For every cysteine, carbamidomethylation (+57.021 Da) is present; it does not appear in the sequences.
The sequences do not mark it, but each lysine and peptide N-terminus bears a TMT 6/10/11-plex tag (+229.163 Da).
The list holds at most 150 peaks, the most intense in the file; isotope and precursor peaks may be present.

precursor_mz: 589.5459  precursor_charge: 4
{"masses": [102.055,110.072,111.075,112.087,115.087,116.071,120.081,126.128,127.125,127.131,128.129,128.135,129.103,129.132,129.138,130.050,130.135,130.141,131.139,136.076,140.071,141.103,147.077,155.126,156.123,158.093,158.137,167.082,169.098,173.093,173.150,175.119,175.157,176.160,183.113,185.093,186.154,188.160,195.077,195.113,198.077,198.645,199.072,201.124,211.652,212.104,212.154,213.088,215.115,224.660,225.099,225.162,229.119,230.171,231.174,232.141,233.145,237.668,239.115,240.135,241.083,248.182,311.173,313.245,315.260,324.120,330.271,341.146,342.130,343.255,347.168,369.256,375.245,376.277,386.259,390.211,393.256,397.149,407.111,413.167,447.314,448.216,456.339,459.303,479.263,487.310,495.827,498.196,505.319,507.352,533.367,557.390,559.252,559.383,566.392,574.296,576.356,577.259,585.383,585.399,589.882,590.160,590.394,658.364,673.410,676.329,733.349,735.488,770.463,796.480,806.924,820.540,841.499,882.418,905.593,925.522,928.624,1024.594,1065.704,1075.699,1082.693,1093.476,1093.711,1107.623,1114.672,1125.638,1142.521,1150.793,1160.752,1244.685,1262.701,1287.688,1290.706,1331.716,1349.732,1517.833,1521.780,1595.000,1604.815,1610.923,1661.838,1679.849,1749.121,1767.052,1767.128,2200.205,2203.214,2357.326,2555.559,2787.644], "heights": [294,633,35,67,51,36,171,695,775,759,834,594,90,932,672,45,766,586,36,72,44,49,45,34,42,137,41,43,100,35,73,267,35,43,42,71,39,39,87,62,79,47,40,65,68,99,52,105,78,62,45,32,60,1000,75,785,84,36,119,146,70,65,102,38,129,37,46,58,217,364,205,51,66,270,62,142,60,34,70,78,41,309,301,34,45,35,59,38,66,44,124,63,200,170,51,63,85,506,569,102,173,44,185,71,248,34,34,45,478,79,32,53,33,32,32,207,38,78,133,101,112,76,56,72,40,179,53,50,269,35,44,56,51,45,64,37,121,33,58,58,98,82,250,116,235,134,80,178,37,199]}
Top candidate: IIEPNEVTHSGDTGVETDGR
Probability correct: 99%
Formula: C95[13C]4H160N27[15N]O38; Error: -0.3 ppm; Bonds covered: 17 of 19; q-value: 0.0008; From protein: Isoform 3 of Xaa-Pro aminopeptidase 1 (XPNPEP1, Q9NQW7-3); Residues: 24-43; Observed mass: 2354.154 Da
Peak labels: 102.055 immonium E, 110.072 immonium H, 111.075 immonium H+i, 112.087 immonium R-NH3, 126.128 tag reporter, 127.125 tag reporter, 127.131 tag reporter, 128.129 tag reporter, 128.135 tag reporter, 129.132 tag reporter, 129.138 tag reporter, 130.135 tag reporter, 130.141 tag reporter, 131.139 tag reporter, 158.093 y1-NH3, 175.119 y1, 183.113 internal VT-H2O, 201.124 internal VT, 212.104 internal PN, 215.115 y2-NH3, 225.099 internal HS, 229.119 internal EV, 230.171 whole tag, 231.174 whole tag+i, 232.141 y2, 233.145 y2+i, 239.115 internal TH, 315.260 a1, 341.146 internal EPN, 343.255 b1, 347.168 y3, 397.149 internal HSGD, 448.216 y4, 456.339 b2, 557.390 a3, 559.252 y5-H2O, 577.259 y5, 585.383 b3, 676.329 y6, 733.349 y7, 796.480 b5, 925.522 b6, 1024.594 b7, 1093.476 y11, 1107.623 b8-H2O, 1125.638 b8, 1244.685 b9-H2O, 1262.701 b9, 1331.716 b10-H2O, 1349.732 b10, 1521.780 b12, 1604.815 b13-H2O, 1661.838 b14-H2O, 1679.849 b14

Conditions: The sample was prepared from Homo sapiens. Conditions of this sample: strain: iPSC line with NKX2-1 GFP and SFTPC tdTomato reporters; material: iPSC-derived alveolar epithelial type 2 cells; genotype: doxycycline-inducible KRAS G12D in AAVS1; extract: whole proteome; tmt mix: doxycycline vs vehicle. The protein sample was treated with trypsin for digestion. The data come from Q Exactive HF-X. Fragment peaks have been charge-reduced to 1+ wherever their charge could be determined.